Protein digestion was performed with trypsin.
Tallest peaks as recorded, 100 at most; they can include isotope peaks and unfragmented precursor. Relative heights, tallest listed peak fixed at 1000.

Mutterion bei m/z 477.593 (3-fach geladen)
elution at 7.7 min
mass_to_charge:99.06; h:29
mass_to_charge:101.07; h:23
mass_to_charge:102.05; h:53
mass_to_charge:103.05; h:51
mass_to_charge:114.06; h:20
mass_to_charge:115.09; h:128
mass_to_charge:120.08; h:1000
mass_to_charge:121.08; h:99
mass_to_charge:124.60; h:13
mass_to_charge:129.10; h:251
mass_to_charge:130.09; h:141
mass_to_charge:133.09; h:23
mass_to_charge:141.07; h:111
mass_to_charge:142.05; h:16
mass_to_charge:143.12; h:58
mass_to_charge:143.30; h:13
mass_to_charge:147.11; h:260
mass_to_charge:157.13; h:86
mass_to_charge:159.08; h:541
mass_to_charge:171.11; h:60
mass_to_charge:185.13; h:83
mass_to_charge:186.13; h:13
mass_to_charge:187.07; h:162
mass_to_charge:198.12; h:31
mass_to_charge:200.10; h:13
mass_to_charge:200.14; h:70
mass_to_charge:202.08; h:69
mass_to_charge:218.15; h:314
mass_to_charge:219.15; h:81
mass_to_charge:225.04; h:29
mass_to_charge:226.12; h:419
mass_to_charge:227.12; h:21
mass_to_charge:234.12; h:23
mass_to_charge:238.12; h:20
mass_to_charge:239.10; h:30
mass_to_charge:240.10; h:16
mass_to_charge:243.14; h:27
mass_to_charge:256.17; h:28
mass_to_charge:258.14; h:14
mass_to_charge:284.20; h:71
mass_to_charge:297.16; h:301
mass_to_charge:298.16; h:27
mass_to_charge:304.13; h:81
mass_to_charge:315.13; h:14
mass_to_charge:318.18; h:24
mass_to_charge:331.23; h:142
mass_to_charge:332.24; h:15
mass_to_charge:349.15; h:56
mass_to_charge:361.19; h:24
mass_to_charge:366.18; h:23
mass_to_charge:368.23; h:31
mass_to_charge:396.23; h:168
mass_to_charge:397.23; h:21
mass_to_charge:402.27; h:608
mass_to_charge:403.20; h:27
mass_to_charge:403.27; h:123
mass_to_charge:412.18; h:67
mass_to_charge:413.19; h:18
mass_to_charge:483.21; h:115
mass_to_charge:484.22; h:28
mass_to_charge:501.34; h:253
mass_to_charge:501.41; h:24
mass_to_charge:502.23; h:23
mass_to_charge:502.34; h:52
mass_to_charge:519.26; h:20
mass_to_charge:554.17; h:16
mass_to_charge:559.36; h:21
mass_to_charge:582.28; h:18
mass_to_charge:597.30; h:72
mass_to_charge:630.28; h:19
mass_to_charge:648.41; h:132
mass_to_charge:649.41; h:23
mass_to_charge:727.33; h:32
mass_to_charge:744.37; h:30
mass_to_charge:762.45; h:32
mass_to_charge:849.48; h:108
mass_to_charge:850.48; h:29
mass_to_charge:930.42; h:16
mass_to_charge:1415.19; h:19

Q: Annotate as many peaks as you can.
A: 101.07 Imm-Q, 120.08 Imm-F, 121.08 Imm-F M+1, 129.10 y1-H2O, 130.09 y1-NH3, 143.12 int. AV-CO, 147.11 y1, 157.13 int. AL-CO, 159.08 a2, 171.11 int. AV, 185.13 int. AL, 186.13 int. AL M+1, 187.07 b2, 198.12 int. PQ-CO, 200.10 int. QA, 200.14 y2-H2O, 202.08 int. SN, 218.15 y2, 219.15 y2 M+1, 226.12 int. PQ, 227.12 int. PQ M+1, 256.17 int. ALA, 258.14 int. AVS, 284.20 int. VAL, 297.16 int. APQ, 298.16 int. APQ M+1, 318.18 int. FVA, 331.23 y3, 332.24 y3 M+1, 349.15 int. SNF, 361.19 int. NFV, 396.23 int. PQAV, 397.23 int. PQAV M+1, 402.27 y4, 403.27 y4 M+1, 412.18 b4, 413.19 b4 M+1, 483.21 b5, 484.22 b5 M+1, 501.34 y5, 502.34 y5 M+1, 582.28 b6, 597.30 int. PQAVSN, 648.41 y6, 649.41 y6 M+1, 762.45 y7, 849.48 y8, 850.48 y8 M+1, 930.42 b9

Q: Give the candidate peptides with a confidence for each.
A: DAPQAVSNFVALAK - 99%